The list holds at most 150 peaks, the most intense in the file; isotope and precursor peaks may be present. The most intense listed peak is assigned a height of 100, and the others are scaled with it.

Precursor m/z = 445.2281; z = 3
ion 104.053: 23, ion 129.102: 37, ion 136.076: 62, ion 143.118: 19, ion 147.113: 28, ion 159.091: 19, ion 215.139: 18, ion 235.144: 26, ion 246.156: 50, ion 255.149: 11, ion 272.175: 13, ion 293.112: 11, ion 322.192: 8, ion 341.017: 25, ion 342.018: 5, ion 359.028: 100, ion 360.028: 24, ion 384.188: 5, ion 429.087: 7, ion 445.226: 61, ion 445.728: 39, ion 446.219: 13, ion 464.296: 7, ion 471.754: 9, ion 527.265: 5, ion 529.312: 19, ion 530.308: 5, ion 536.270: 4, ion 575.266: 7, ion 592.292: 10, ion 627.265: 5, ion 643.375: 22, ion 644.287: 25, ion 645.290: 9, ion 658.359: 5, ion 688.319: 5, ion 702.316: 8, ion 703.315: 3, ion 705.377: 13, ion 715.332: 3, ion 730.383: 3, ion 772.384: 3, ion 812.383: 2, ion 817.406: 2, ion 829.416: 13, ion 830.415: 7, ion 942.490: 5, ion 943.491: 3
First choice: VYELGNEPERK
P(correct): 0.99
Other candidates: nothing close
Mods: none
Elemental formula: C58H92N16O20
Explained intensity: 36%
Bonds covered: 7 of 10
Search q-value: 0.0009
From protein: AT-rich interactive domain-containing protein 1B (Arid1b, E9Q4N7)
Precursor neutral mass: 1332.662 Da
Fragment matches: 129.102 = y1-18, 136.076 = imm Y, 147.113 = y1, 235.144 = a2, 445.226 = precursor^3, 471.754 = y8^2, 527.265 = y9-18^2, 529.312 = y4, 536.270 = y9^2, 658.359 = y5, 772.384 = y6, 812.383 = y7-17, 829.416 = y7, 830.415 = y7 iso1, 942.490 = y8, 943.491 = y8 iso1

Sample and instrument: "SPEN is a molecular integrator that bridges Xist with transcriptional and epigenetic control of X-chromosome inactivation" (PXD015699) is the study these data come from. The sample was sourced from Mus musculus. Conditions of this sample: material: nuclear extract; extract: GFP-trap immunoprecipitate. The proteins underwent trypsin digestion. Setup: Q Exactive HF-X, HCD.